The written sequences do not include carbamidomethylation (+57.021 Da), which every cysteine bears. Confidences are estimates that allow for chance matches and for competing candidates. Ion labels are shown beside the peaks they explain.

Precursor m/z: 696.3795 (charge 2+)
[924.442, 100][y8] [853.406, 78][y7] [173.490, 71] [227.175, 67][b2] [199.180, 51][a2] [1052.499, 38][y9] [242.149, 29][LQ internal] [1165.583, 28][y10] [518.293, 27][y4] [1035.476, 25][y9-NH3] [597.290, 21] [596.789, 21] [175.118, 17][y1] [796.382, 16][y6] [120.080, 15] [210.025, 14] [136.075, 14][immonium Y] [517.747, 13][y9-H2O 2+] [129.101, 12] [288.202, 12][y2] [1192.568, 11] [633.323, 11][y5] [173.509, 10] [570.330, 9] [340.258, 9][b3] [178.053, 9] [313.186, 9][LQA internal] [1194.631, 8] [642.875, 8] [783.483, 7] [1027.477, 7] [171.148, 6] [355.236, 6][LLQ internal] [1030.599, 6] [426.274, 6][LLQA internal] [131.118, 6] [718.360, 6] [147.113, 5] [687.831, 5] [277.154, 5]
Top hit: LLLQAGYDTELR, 0.99
Monoisotopic mass: 1390.7456 Da
Matched intensity: 68%
Backbone bonds with an ion: 9 of 11
Order not shown by the fragments: T9-E10

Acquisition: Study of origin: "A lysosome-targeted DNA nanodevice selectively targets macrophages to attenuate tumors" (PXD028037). Origin (species): Mus musculus. The digest was prepared with trypsin. Spectra were recorded on Orbitrap Fusion Lumos using HCD fragmentation.